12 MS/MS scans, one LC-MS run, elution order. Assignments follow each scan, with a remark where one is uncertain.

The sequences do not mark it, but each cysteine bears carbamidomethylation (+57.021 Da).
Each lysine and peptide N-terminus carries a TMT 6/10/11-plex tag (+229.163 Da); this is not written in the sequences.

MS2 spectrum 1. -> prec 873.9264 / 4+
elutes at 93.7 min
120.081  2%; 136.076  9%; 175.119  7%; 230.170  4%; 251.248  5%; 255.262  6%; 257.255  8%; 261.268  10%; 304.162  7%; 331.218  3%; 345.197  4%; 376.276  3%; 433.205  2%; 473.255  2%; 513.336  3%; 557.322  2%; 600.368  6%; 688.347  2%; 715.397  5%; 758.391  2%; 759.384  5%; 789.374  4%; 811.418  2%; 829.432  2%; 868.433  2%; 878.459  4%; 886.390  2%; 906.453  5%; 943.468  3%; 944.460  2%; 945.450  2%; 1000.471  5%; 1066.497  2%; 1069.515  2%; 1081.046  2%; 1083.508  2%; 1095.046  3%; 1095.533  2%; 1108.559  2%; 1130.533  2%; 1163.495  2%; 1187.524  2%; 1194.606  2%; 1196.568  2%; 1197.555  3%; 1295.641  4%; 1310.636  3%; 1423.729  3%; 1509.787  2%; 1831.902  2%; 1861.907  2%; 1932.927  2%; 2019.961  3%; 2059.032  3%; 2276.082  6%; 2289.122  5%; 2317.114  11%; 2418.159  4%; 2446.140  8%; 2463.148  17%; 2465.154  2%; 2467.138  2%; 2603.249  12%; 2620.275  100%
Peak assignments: 376.276 [y1 +K], 513.336 [y2 +H], 600.368 [y3 +S], 715.397 [y4 +N(deam)], 878.459 [y5 +Y], 1194.606 [y8 +STQ], 1295.641 [y9 +T], 1509.787 [y11 +TL], 331.218 [b1 +T], 557.322 [b3 +PQ(deam)], 758.391 [b5 +NS], 829.432 [b6 +A], 944.460 [b7 +D], 811.418 [b6-H2O], 1187.524 [b9-H2O], 136.076 [Y immonium], 230.170 [intact tag]
Leading candidate: TPQ(deam)NSADCTYNLSSTLTLTSTQYN(deam)SHK
Conf.: 0.85
Runners-up: TPQN(deam)SADCTYNLSSTLTLTSTQYN(deam)SHK 0.10
Modifications: deamidation on Q3 and deamidation on N24; Calculated mass: 3491.6768 Da; Bond coverage: 13 of 26

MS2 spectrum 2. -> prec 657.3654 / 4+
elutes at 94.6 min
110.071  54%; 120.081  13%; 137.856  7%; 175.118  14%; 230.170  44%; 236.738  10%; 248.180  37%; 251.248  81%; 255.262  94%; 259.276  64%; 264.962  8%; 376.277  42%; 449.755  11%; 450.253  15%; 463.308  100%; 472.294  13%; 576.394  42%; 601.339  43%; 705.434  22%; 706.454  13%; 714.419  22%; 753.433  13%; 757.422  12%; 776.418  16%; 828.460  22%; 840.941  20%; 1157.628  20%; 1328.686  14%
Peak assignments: 376.277 [y1 +K], 463.308 [y2 +S], 576.394 [y3 +I], 705.434 [y4 +Q(deam)], 472.294 [b2 +IE], 601.339 [b3 +E], 714.419 [b4 +L], 828.460 [b5 +N], 1157.628 [b8 +TQ(deam)V], 776.418 [b12 2+], 840.941 [b13 2+ +E], 110.071 [H immonium], 230.170 [intact tag]
Leading candidate: IEELNTQ(deam)VAVHSEQIQ(deam)ISK
Conf.: 0.85
Modifications: deamidation on Q7 and deamidation on Q16; Calculated mass: 2625.4267 Da; Bond coverage: 11 of 18

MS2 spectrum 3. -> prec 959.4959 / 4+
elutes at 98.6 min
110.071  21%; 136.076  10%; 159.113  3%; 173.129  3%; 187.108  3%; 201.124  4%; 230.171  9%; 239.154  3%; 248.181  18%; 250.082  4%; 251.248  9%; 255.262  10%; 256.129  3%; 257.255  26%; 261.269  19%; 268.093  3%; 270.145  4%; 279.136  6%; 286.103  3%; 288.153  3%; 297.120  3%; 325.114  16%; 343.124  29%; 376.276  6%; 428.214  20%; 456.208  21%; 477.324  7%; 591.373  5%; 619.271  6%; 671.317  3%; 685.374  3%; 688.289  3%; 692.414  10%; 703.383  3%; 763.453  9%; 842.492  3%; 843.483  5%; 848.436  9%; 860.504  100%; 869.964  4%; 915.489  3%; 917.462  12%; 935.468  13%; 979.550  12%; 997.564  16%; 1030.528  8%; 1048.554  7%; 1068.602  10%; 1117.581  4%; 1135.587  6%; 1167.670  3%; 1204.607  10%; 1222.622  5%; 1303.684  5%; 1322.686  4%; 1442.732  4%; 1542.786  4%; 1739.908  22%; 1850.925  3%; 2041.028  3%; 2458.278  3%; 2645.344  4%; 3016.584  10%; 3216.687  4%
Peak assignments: 376.276 [y1 +K], 477.324 [y2 +T], 591.373 [y3 +N], 692.414 [y4 +T], 763.453 [y5 +A], 860.504 [y6 +P], 997.564 [y7 +H], 1068.602 [y8 +A], 1167.670 [y9 +V], 1542.786 [y12 +TCN], 869.964 [y14 2+ +PV], 2041.028 [y17 +SSQ], 685.374 [b5], 848.436 [b6 +Y], 935.468 [b7 +S], 1048.554 [b8 +L], 1135.587 [b9 +S], 1222.622 [b10 +S], 842.492 [y6-H2O], 843.483 [y6-NH3], 979.550 [y7-H2O], 917.462 [b7-H2O], 1117.581 [b9-H2O], 1204.607 [b10-H2O], 1303.684 [b11-H2O], 159.113 [int(SV-CO)], 173.129 [int(SL-CO)], 187.108 [int(SV)], 201.124 [int(SL)], 270.145 [int(PAT)], 671.317 [int(PVTCNV)], 110.071 [H immonium], 136.076 [Y immonium], 230.171 [intact tag]
Leading candidate: Q(-nh3)SSGLYSLSSVVSVTSSSQPVTCNVAHPATNTK
Conf.: 0.70

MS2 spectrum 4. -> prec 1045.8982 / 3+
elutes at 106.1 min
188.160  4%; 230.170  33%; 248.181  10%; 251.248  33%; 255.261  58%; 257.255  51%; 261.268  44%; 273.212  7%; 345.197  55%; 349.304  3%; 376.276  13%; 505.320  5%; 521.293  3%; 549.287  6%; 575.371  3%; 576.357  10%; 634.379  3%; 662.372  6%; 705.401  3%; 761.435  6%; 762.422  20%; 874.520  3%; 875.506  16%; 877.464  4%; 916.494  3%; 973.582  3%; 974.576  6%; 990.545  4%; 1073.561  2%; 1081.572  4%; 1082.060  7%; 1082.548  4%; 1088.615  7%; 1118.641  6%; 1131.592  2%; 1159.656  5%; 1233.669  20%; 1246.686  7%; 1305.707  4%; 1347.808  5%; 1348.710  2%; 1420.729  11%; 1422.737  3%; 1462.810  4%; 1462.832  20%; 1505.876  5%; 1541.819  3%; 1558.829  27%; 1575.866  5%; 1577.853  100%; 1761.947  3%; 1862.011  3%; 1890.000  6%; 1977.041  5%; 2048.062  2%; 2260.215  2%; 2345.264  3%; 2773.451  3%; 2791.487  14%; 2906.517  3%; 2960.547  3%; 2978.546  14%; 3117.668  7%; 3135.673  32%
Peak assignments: 376.276 [y1 +K], 505.320 [y2 +Q(deam)], 576.357 [y3 +A], 705.401 [y4 +E], 762.422 [y5 +G], 875.506 [y6 +L], 974.576 [y7 +V], 1088.615 [y8 +N], 1159.656 [y9 +A], 1246.686 [y10 +S], 1558.829 [y13 +PSQ], 2791.487 [y22], 345.197 [b1 +N(deam)], 549.287 [b3 +GF], 662.372 [b4 +I], 877.464 [b6 +QS], 990.545 [b7 +L], 1347.808 [b8 +K], 1462.832 [b9 +D], 1577.853 [b10 +D], 1761.947 [b12 +PS], 1890.000 [b13 +Q], 1977.041 [b14 +S], 2048.062 [b15 +A], 1081.572 [b16 2+ +N], 1541.819 [y13-NH3], 521.293 [a3], 634.379 [a4], 1862.011 [a13], 3135.673 [prec], 230.170 [intact tag]
Leading candidate: N(deam)GFIQSLKDDPSQSANVLGEAQ(deam)K
Conf.: 0.99
Modifications: deamidation on N1 and deamidation on Q22; Calculated mass: 3134.6704 Da; Bond coverage: 19 of 22

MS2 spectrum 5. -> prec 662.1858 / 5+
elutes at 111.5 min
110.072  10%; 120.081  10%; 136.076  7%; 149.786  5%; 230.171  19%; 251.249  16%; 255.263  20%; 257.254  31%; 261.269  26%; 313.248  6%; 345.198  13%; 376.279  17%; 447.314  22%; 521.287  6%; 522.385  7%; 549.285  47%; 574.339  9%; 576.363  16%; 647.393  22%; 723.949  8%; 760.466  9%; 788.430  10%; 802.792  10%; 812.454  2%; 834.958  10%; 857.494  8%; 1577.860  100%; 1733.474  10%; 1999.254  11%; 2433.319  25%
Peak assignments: 376.279 [y1 +K], 447.314 [y2 +A], 576.363 [y3 +E], 647.393 [y4 +A], 760.466 [y5 +L], 723.949 [y9 2+], 345.198 [b1 +N(deam)], 549.285 [b3 +GF], 1577.860 [b10], 521.287 [a3], 574.339 [int(SKE)], 857.494 [int(PSVSKE)], 120.081 [F immonium], 230.171 [intact tag]
Leading candidate: N(deam)GFIQSLKDDPSVSKEILAEAK
Conf.: 0.90
Modifications: deamidation on N1; Calculated mass: 3305.8894 Da; Bond coverage: 9 of 21

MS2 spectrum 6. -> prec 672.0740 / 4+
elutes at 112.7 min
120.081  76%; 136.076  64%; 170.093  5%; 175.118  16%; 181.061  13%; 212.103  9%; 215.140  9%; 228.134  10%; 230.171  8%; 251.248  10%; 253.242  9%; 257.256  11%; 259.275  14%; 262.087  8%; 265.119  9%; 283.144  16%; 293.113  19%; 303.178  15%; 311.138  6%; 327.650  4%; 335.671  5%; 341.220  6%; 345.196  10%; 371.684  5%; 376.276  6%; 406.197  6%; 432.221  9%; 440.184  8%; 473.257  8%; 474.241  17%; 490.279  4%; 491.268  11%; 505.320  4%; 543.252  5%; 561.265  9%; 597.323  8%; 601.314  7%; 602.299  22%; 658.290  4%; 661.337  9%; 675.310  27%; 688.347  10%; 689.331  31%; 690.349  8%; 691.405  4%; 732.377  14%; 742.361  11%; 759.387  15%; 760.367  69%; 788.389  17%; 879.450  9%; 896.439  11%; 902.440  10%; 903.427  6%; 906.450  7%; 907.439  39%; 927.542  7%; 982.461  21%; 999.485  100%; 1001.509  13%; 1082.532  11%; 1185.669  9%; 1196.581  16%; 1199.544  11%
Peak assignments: 175.118 [y1 +R], 303.178 [y2 +Q], 432.221 [y3 +E], 561.265 [y4 +E], 675.310 [y5 +N], 788.389 [y6 +L], 902.440 [y7 +N], 999.485 [y8 +P], 345.196 [b1 +D], 474.241 [b2 +Q(deam)], 602.299 [b3 +Q], 689.331 [b4 +S], 760.367 [b5 +A], 907.439 [b6 +F], 1199.544 [b8 +YE], 543.252 [y4-H2O], 982.461 [y8-NH3], 742.361 [b5-H2O], 661.337 [a4], 732.377 [a5], 212.103 [int(PN)], 228.134 [int(LN)], 262.087 [int(NM(ox))], 265.119 [int(YE-CO)], 283.144 [int(FY-CO)], 293.113 [int(YE)], 311.138 [int(FY)], 341.220 [int(ILN)], 406.197 [int(YEI)], 440.184 [int(FYE)], 120.081 [F immonium], 136.076 [Y immonium], 230.171 [intact tag]
Leading candidate: DQ(deam)QSAFYEILNM(ox)PNLNEEQR
Conf.: 0.75
Runners-up: DQQ(deam)SAFYEILNM(ox)PNLNEEQR 0.25

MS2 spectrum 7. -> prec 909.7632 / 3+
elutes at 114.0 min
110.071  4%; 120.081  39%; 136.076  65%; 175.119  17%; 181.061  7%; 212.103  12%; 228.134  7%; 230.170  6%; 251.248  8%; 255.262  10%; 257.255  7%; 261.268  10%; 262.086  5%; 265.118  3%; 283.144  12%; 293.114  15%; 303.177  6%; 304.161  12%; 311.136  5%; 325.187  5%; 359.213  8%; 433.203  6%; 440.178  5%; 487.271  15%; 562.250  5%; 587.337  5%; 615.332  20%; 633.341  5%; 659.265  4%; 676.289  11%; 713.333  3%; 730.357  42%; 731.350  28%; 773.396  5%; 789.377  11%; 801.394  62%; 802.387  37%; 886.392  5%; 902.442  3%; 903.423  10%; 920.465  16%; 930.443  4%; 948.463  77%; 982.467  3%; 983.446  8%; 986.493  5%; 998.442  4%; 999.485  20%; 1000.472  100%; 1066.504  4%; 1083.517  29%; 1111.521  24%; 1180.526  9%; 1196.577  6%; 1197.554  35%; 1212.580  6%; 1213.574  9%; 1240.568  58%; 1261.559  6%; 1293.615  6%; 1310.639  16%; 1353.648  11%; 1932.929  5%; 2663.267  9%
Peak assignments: 175.119 [y1 +R], 304.161 [y2 +Q(deam)], 433.203 [y3 +E], 562.250 [y4 +E], 676.289 [y5 +N], 789.377 [y6 +L], 903.423 [y7 +N], 1000.472 [y8 +P], 1261.559 [y10 +NM(ox)], 359.213 [b1 +E], 487.271 [b2 +Q], 615.332 [b3 +Q], 730.357 [b4 +N(deam)], 801.394 [b5 +A], 948.463 [b6 +F], 1111.521 [b7 +Y], 1240.568 [b8 +E], 1353.648 [b9 +I], 659.265 [y5-NH3], 886.392 [y7-NH3], 982.467 [y8-H2O], 983.446 [y8-NH3], 1197.554 [y10-CH4SO], 1310.639 [y11-CH4SO], 713.333 [b4-NH3], 930.443 [b6-H2O], 587.337 [a3], 773.396 [a5], 920.465 [a6], 1212.580 [a8], 212.103 [int(PN)], 228.134 [int(LN)], 262.086 [int(NM(ox))], 265.118 [int(YE-CO)], 293.114 [int(YE)], 325.187 [int(PNL)], 120.081 [F immonium], 136.076 [Y immonium], 230.170 [intact tag], 1213.574 [a8 13C]
Leading candidate: EQQN(deam)AFYEILNM(ox)PNLNEEQ(deam)R
Conf.: 0.98
Modifications: deamidation on N4, oxidation on M12 and deamidation on Q19; Calculated mass: 2726.2697 Da; Bond coverage: 18 of 19

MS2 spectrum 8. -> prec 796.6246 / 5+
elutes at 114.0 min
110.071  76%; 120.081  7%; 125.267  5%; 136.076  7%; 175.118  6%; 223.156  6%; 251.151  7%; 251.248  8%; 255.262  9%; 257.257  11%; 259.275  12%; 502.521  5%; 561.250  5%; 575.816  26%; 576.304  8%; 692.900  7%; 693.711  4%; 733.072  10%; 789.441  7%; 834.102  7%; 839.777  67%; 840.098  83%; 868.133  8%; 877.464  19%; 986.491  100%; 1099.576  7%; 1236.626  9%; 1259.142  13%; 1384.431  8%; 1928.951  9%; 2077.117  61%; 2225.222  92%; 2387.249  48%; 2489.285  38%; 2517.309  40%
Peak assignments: 175.118 [y1 +R], 986.491 [y8], 1099.576 [y9 +L], 1236.626 [y10 +H], 575.816 [b6 2+], 2225.222 [b13], 2517.309 [b15 +YE], 1259.142 [b15 2+], 839.777 [b15 3+], 877.464 [b16 3+ +I], 2489.285 [a15], 223.156 [int(LH-CO)], 251.151 [int(LH)], 110.071 [H immonium], 120.081 [F immonium], 136.076 [Y immonium]
Leading candidate: ADN(deam)KFN(deam)KEQQNAFYEILHLPNLTEEQR
Conf.: 0.35
Runners-up: ADNKFN(deam)KEQQNAFYEILHLPNLTEEQR isolated at M+1 0.10; ADN(deam)KFNKEQQNAFYEILHLPNLTEEQR isolated at M+1 0.05

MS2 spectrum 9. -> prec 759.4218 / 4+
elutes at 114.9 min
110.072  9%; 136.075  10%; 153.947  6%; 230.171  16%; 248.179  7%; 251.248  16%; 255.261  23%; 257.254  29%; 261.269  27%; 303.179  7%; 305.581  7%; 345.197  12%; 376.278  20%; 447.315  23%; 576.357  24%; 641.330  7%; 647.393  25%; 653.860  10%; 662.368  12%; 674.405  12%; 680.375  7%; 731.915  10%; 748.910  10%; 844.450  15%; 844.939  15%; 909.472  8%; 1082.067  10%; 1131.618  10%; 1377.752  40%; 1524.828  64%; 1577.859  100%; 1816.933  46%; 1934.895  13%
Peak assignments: 376.278 [y1 +K], 447.315 [y2 +A], 576.357 [y3 +E], 647.393 [y4 +A], 844.450 [y14 2+], 345.197 [b1 +N(deam)], 662.368 [b4 +GFI], 674.405 [b8 2+], 731.915 [b9 2+ +D], 1577.859 [b10 +D], 230.171 [intact tag]
Leading candidate: N(deam)GFIQSLKDDPSQSANLLAEAK
Conf.: 0.90
Modifications: deamidation on N1; Calculated mass: 3033.6591 Da; Bond coverage: 9 of 21

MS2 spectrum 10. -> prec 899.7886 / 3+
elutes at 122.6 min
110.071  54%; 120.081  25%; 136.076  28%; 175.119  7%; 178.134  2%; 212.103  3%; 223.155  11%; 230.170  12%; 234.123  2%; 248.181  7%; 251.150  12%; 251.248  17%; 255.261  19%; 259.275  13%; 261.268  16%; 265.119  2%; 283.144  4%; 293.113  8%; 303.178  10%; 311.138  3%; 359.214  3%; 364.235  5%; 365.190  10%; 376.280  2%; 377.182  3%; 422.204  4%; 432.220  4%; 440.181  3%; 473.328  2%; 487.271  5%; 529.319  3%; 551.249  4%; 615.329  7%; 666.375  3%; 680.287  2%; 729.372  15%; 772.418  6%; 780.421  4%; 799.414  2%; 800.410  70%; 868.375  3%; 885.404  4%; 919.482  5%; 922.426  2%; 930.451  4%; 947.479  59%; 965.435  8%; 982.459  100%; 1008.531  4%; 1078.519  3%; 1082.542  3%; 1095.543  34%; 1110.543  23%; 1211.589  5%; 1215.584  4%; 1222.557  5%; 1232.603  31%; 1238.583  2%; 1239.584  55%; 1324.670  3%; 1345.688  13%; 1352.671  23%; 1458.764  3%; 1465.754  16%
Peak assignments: 175.119 [y1 +R], 303.178 [y2 +Q], 432.220 [y3 +E], 885.404 [y7], 982.459 [y8 +P], 1095.543 [y9 +L], 1232.603 [y10 +H], 1345.688 [y11 +L], 1458.764 [y12 +I], 359.214 [b1 +E], 487.271 [b2 +Q], 615.329 [b3 +Q], 729.372 [b4 +N], 800.410 [b5 +A], 947.479 [b6 +F], 1110.543 [b7 +Y], 1239.584 [b8 +E], 1352.671 [b9 +I], 1465.754 [b10 +L], 377.182 [y6-H2O 2+], 868.375 [y7-NH3], 965.435 [y8-NH3], 1078.519 [y9-NH3], 1215.584 [y10-NH3], 930.451 [b6-NH3], 1222.557 [b8-NH3], 772.418 [a5], 919.482 [a6], 1082.542 [a7], 1211.589 [a8], 1324.670 [a9], 212.103 [int(PN)], 223.155 [int(LH-CO)], 251.150 [int(LH)], 265.119 [int(YE-CO)], 283.144 [int(FY-CO)], 293.113 [int(YE)], 311.138 [int(FY)], 364.235 [int(ILH)], 422.204 [int(PNLN(-nh3))], 440.181 [int(FYE)], 551.249 [int(PNLN(-nh3)E)], 680.287 [int(PNLN(-nh3)EE)], 110.071 [H immonium], 120.081 [F immonium], 136.076 [Y immonium], 230.170 [intact tag]
Leading candidate: EQQNAFYEILHLPNLN(-nh3)EEQR
Conf.: 0.35
Runners-up: EQQNAFYEILHLPN(-nh3)LNEEQR 0.35

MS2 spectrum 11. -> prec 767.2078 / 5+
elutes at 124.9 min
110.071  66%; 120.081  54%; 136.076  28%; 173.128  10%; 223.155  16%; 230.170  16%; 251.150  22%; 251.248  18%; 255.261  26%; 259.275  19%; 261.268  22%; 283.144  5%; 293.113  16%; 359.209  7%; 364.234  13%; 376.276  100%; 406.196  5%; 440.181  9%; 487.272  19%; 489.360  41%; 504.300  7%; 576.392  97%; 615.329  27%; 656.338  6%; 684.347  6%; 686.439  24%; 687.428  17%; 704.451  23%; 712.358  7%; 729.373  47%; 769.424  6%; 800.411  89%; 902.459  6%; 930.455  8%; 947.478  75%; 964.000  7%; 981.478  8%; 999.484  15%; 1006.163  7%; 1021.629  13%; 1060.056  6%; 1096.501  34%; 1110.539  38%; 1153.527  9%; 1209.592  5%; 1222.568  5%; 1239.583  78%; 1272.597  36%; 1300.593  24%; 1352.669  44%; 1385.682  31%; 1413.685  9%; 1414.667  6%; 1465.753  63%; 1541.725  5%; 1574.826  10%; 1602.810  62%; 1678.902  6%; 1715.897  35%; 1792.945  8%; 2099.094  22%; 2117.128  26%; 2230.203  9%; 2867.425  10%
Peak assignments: 376.276 [y1 +K], 489.360 [y2 +L], 576.392 [y3 +S], 704.451 [y4 +Q], 1021.629 [y7 +GFI], 1678.902 [y12], 1792.945 [y13 +N], 2117.128 [y16 +PNL], 2230.203 [y17 +L], 359.209 [b1 +E], 487.272 [b2 +Q], 615.329 [b3 +Q], 729.373 [b4 +N], 800.411 [b5 +A], 947.478 [b6 +F], 1110.539 [b7 +Y], 1239.583 [b8 +E], 1352.669 [b9 +I], 1465.753 [b10 +L], 1602.810 [b11 +H], 1715.897 [b12 +L], 964.000 [b14 2+ +PN], 686.439 [y4-H2O], 687.428 [y4-NH3], 2099.094 [y16-H2O], 930.455 [b6-NH3], 1222.568 [b8-NH3], 1574.826 [a11], 223.155 [int(LH-CO)], 251.150 [int(LH)], 293.113 [int(YE)], 364.234 [int(ILH)], 406.196 [int(YEI)], 440.181 [int(FYE)], 110.071 [H immonium], 120.081 [F immonium], 136.076 [Y immonium], 230.170 [intact tag]
Leading candidate: EQQNAFYEILHLPNLNEEQRN(deam)GFIQSLK
Conf.: 0.80
Runners-up: EQQNAFYEILHLPNLNEEQ(deam)RNGFIQSLK 0.10

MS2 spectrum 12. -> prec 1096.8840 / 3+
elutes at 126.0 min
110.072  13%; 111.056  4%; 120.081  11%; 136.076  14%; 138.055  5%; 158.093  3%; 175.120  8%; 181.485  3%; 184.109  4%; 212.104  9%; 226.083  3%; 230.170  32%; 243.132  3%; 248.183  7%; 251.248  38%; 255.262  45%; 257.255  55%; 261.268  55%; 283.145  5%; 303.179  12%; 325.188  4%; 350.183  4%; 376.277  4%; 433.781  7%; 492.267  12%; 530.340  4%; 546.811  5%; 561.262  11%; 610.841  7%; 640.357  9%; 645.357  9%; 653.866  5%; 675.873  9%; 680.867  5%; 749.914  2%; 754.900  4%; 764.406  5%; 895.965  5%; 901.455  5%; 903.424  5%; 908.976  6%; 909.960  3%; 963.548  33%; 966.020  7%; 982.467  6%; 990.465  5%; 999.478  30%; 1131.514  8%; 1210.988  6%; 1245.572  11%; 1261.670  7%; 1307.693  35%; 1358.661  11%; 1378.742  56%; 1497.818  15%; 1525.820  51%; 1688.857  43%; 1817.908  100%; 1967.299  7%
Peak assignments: 175.120 [y1 +R], 303.179 [y2 +Q], 561.262 [y4 +EE], 903.424 [y7 +NLN(deam)], 1131.514 [y9 +MP], 1245.572 [y10 +N], 1358.661 [y11 +L], 492.267 [b2 +FN(deam)], 546.811 [b5 2+ +KDQ], 610.841 [b6 2+ +Q], 1307.693 [b7 +S], 1378.742 [b8 +A], 1525.820 [b9 +F], 1688.857 [b10 +Y], 1817.908 [b11 +E], 966.020 [b12 2+ +I], 158.093 [y1-NH3], 982.467 [y8-H2O], 645.357 [b7-H2O 2+], 680.867 [b8-H2O 2+], 754.900 [b9-NH3 2+], 1497.818 [a9], 184.109 [int(PN-CO)], 212.104 [int(PN)], 325.188 [int(PNL)], 120.081 [F immonium], 136.076 [Y immonium], 230.170 [intact tag]
Leading candidate: FN(deam)KDQQSAFYEILNMPNLN(deam)EEQR
Conf.: 0.50
Runners-up: FN(deam)KDQQSAFYEILNMPN(deam)LNEEQR 0.30; FN(deam)KDQQSAFYEILN(deam)MPNLNEEQR 0.15

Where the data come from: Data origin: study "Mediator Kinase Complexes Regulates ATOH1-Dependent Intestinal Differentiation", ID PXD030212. The sample was obtained from Mus musculus. The study asks how the Mediator kinases CDK8 and CDK19 control intestinal secretory cell differentiation. Mouse small intestinal organoids lacking both kinases were compared with wild-type organoids by phospho-proteomics, and Mediator and SWI/SNF interactors were identified by immunoprecipitation (MED1, MED12, ARID1A, IgG controls). The one deposited run is a TMT-multiplexed mix of conditions. Conditions of this sample: material: small intestinal organoids. Protease used: trypsin. The mass spectrometer was Orbitrap Exploris 480.